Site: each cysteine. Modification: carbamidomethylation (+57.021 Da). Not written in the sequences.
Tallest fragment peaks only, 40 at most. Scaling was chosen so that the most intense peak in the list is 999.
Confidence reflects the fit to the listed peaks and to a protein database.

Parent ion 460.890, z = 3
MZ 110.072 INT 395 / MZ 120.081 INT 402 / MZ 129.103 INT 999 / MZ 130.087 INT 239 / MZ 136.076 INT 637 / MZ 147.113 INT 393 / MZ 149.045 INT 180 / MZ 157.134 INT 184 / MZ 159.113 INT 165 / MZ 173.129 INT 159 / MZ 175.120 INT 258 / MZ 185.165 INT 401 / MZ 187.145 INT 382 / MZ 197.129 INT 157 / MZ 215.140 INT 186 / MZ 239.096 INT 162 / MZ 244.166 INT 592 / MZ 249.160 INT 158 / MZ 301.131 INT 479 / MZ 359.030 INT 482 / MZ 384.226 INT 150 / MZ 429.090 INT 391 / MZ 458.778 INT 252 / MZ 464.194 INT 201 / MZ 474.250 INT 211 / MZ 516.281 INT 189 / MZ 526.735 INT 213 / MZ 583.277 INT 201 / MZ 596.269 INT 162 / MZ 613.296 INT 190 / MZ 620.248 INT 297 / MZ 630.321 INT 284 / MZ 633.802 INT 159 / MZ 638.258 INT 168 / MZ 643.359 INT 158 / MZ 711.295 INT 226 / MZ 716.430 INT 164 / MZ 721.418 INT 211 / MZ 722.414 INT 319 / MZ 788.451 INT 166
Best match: YHYSSLNNGTPK [99%]
Mods: none
Calculated mass: 1379.6470 Da
Observed mass: 1379.648 Da
Peak assignments:
147.113 → y(1)
244.166 → y(2)
516.281 → y(5)
630.321 → y(6)
301.131 → b(2)
464.194 → b(3)
638.258 → b(5)
129.103 → y(1)-H2O
130.087 → y(1)-NH3
384.226 → y(4)-H2O
613.296 → y(6)-NH3
620.248 → b(5)-H2O
110.072 → H immonium
136.076 → Y immonium

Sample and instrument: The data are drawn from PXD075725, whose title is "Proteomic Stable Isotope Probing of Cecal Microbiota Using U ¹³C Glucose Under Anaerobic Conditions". Experimental condition: organism: mouse cecal microbiota; treatment: 100% U-13C glucose labelling; medium: deoxygenated M9 medium with 0.3 g/L sodium thioglycolate; setting: anaerobic incubation. For digestion, trypsin was used. The instrument in this experiment was Orbitrap Fusion Lumos; ions were fragmented by HCD.